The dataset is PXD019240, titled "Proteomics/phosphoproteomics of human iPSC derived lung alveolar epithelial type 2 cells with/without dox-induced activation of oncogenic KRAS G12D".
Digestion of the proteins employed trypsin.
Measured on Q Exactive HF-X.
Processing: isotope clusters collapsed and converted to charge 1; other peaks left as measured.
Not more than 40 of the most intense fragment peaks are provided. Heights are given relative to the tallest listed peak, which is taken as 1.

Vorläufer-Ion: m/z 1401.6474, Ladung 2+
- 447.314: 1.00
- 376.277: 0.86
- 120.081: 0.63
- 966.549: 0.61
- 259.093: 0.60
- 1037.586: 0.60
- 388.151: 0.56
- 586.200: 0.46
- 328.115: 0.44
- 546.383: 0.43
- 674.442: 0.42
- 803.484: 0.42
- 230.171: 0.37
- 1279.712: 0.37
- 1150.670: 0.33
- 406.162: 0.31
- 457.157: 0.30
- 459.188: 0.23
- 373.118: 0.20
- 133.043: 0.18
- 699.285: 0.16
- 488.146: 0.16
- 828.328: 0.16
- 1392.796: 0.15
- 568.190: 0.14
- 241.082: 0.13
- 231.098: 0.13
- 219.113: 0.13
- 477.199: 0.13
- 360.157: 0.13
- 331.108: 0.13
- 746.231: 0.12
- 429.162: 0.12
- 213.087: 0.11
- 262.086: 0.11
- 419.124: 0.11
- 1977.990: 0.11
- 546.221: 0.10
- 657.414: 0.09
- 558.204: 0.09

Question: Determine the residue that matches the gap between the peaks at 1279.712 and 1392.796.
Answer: For a gap of 113.084, the match is leucine or isoleucine (L/I), with residue mass 113.084.

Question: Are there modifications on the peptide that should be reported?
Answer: Yes, record carbamidomethylation on C7 and a TMT 6/10/11-plex tag on K22.

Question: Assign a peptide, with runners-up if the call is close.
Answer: EEFASTC[Carbamidomethyl]PDDEEIELAYEQVAK[TMT6plex]
Confidence: 99%
Could also be: n/a

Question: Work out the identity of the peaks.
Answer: 120.081 = immonium F, 133.043 = immonium C(cam), 213.087 = internal-PD, 219.113 = internal-FA, 230.171 = tag ion, 231.098 = a2, 241.082 = b2-H2O, 259.093 = b2, 262.086 = internal-TC[Carbamidomethyl], 328.115 = internal-PDD, 373.118 = internal-C[Carbamidomethyl]PD, 376.277 = y1, 388.151 = b3-H2O, 406.162 = b3, 447.314 = y2, 457.157 = internal-PDDE, 459.188 = b4-H2O, 477.199 = b4, 488.146 = internal-C[Carbamidomethyl]PDD, 546.221 = b5-H2O, 546.383 = y3, 586.200 = internal-PDDEE, 657.414 = y4-NH3, 674.442 = y4, 699.285 = internal-PDDEEI, 803.484 = y5, 966.549 = y6, 1037.586 = y7, 1150.670 = y8, 1279.712 = y9, 1392.796 = y10, 1977.990 = y15

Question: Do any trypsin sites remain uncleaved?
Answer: No missed cleavages.